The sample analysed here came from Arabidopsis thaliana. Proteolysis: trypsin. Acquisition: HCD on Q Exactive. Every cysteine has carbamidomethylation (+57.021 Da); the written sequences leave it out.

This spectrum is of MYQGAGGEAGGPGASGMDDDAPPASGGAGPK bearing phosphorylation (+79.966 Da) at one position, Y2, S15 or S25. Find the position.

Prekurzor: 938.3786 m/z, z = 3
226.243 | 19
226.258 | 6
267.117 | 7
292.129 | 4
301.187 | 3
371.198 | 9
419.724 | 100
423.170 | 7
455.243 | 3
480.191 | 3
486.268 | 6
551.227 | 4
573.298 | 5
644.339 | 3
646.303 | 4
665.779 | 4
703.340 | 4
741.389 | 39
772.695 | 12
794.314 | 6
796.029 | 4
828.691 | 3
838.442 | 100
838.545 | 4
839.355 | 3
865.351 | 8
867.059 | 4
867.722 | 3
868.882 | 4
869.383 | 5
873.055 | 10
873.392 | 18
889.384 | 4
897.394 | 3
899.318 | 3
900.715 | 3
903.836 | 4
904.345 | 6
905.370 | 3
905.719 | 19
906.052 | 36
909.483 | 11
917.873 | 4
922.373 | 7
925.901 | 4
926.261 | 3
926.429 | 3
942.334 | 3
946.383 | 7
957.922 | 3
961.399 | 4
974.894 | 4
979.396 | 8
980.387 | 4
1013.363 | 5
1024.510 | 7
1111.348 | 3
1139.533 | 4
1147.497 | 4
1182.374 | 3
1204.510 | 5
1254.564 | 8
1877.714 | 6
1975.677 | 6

On the basis of y10²⁺ at 419.724, y9 at 741.389 and y10 at 838.442, the site that fits is S15, not S25. Localization to S15 is in line with b9 at 865.351, y21²⁺ at 946.383 and b11 at 979.396; localization to Y2 is not. Modification site S15, peptide MYQGAGGEAGGPGAS[Phospho]GMDDDAPPASGGAGPK.

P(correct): 0.99
Assignments: 267.117 (a2), 292.129 (internal YQ), 301.187 (y3), 371.198 (y9²⁺), 419.724 (y10²⁺), 423.170 (b3), 455.243 (y11²⁺), 480.191 (b4), 486.268 (y6), 551.227 (b5), 573.298 (y7), 644.339 (y8), 741.389 (y9), 794.314 (b8), 838.442 (y10), 865.351 (b9), 868.882 (y20-H3PO4²⁺), 869.383 (y20-H3PO4²⁺ 13C), 897.394 (y21-H3PO4²⁺), 905.719 (precursor-H3PO4³⁺), 906.052 (precursor-H3PO4³⁺ 13C), 909.483 (y11), 917.873 (y20²⁺), 922.373 (b10), 925.901 (y22-H3PO4²⁺), 946.383 (y21²⁺), 974.894 (y22²⁺), 979.396 (b11), 1024.510 (y12), 1139.533 (y13), 1204.510 (b14), 1254.564 (y14), 1877.714 (b21-H3PO4), 1975.677 (b21)